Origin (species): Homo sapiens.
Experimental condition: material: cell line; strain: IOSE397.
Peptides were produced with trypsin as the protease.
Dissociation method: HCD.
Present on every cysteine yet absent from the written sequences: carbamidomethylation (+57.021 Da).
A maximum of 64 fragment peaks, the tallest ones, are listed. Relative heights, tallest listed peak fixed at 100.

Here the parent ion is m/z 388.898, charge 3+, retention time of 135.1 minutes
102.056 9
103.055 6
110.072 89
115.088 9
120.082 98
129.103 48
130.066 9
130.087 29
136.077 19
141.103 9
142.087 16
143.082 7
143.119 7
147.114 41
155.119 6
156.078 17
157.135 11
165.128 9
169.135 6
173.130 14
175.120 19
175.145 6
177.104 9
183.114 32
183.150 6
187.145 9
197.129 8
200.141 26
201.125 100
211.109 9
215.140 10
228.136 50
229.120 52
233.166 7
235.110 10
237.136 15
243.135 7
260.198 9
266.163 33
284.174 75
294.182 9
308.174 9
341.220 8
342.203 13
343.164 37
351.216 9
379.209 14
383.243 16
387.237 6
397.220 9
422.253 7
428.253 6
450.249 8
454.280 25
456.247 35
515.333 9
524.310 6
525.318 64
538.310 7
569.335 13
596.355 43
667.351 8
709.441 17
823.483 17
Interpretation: LDLNLAAAVHK
P(correct): 99%
Formula: C52H89N15O15; Intensity explained: 67%; Backbone bonds with an ion: 9 of 10; Protein's organism: Homo sapiens; Measured neutral mass: 1163.672 Da; Order not fixed by the main ion series: L1-D2
Assignments:
102.056 9 unassigned
103.055 6 unassigned
110.072 89 imm H
115.088 9 int(AA-CO)
120.082 98 unassigned
129.103 48 y1-H2O
130.066 9 unassigned
130.087 29 y1-NH3
136.077 19 unassigned
141.103 9 unassigned
142.087 16 unassigned
143.082 7 int(AA)
143.119 7 unassigned
147.114 41 y1
155.119 6 unassigned
156.078 17 unassigned
157.135 11 unassigned
165.128 9 unassigned
169.135 6 unassigned
173.130 14 unassigned
175.120 19 unassigned
175.145 6 unassigned
177.104 9 unassigned
183.114 32 unassigned
183.150 6 unassigned
187.145 9 unassigned
197.129 8 unassigned
200.141 26 int(LN-CO)
201.125 100 a2
211.109 9 b2-H2O
215.140 10 unassigned
228.136 50 int(LN)
229.120 52 b2
233.166 7 unassigned
235.110 10 unassigned
237.136 15 int(VH)
243.135 7 unassigned
260.198 9 unassigned
266.163 33 y2-H2O
284.174 75 y2
294.182 9 unassigned
308.174 9 int(AVH)
341.220 8 int(LNL)
342.203 13 b3
343.164 37 int(DLN)
351.216 9 unassigned
379.209 14 int(AAVH)
383.243 16 y3
387.237 6 unassigned
397.220 9 unassigned
422.253 7 unassigned
428.253 6 a4
450.249 8 unassigned
454.280 25 y4
456.247 35 b4
515.333 9 unassigned
524.310 6 unassigned
525.318 64 y5
538.310 7 unassigned
569.335 13 b5
596.355 43 y6
667.351 8 unassigned
709.441 17 y7
823.483 17 y8